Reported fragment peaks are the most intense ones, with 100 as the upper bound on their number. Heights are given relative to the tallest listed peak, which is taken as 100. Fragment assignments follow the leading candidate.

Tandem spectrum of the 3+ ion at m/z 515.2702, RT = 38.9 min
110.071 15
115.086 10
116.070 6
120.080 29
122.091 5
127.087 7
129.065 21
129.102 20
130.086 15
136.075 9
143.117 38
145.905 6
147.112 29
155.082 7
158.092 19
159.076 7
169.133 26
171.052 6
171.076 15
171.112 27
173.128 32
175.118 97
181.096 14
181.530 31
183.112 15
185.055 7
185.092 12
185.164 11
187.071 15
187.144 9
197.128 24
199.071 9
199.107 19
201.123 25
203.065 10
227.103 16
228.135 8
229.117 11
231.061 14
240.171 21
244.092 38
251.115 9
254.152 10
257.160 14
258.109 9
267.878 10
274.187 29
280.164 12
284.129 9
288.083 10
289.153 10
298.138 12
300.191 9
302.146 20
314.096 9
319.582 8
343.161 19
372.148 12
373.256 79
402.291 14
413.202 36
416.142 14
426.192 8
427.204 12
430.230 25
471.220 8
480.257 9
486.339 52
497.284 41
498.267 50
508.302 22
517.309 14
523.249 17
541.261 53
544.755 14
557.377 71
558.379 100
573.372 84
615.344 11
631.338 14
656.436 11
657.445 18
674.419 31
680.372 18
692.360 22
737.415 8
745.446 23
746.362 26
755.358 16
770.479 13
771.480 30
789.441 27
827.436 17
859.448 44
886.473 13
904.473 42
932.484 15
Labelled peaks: {"175.118": "y1", "274.187": "y2", "373.256": "y3", "486.339": "y4", "573.372": "y5", "674.419": "y6", "789.441": "y7", "904.473": "y8", "199.107": "b2", "413.202": "b4", "541.261": "b5", "755.358": "b7", "158.092": "y1-17", "257.160": "y2-17", "181.096": "b2-18", "280.164": "b3-18", "523.249": "b5-18", "171.112": "a2", "300.191": "internal SIV", "343.161": "internal VDQ"}
Candidates, best first:
1. PTVDQVDDTSIVVR (99%)
PTMs: none
Chemical formula: C65H110N18O25
Precursor error: -0.1 ppm
Intensity explained: 33%
Bonds covered: 11 of 13
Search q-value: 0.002
Protein match: Fibronectin (Fn1, P11276)
Species: Mus musculus
Observed mass: 1542.789 Da

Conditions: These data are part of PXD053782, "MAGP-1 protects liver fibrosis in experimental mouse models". This sample is of Mus musculus origin. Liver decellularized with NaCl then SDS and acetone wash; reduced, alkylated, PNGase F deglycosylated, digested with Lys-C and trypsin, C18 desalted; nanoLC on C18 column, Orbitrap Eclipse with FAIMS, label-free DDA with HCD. Sample details: material: liver extracellular matrix scaffold; genotype: wild type (Mfap2+/+ littermate); treatment: carbon tetrachloride (CCl4) injection; time: 8 weeks of CCl4; extract: decellularized insoluble matrix, in-solution digest. Enzyme: trypsin. Precursors were fragmented using HCD.